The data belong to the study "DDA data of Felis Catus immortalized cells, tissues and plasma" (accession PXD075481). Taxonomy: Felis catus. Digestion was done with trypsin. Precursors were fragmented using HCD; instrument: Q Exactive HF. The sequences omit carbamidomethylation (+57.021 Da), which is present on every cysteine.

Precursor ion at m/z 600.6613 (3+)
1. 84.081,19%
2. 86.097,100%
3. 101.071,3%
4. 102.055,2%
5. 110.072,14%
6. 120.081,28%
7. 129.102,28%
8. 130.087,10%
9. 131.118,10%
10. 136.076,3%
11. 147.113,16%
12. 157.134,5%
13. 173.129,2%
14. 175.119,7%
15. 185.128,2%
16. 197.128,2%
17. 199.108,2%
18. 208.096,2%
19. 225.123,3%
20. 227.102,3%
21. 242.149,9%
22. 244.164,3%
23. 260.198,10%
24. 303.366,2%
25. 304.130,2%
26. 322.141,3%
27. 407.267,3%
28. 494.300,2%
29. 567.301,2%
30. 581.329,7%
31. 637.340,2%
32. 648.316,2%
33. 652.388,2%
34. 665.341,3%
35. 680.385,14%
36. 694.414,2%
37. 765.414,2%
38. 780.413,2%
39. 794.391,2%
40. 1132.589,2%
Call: IQARPNPEEALSSFLK 99%
Monoisotopic mass: 1798.9577 Da; Cleavages seen: 8 of 15; From protein: Dehydrogenase/reductase SDR family member 6 (BDH2, A0ABI8A0G2); Position in protein: 190-205; Organism: Felis catus; Neutral mass: 1798.962 Da; Stretches of unproven order: I1-Q2, A3-N6, P7-A10
Fragment assignments: 84.08: imm(K-17); 86.10: imm(L/I); 101.07: imm(Q); 102.06: imm(E); 120.08: imm(F); 129.10: y1-18; 130.09: y1-17; 147.11: y1; 157.13: internal-AL-28; 185.13: internal-AL; 199.11: internal-PE-28; 225.12: b2-17; 227.10: internal-PE; 242.15: b2; 260.20: y2; 304.13: internal-SSF-18; 322.14: internal-SSF; 407.27: y3; 494.30: y4; 581.33: y5; 652.39: a6; 680.39: b6; 694.41: y6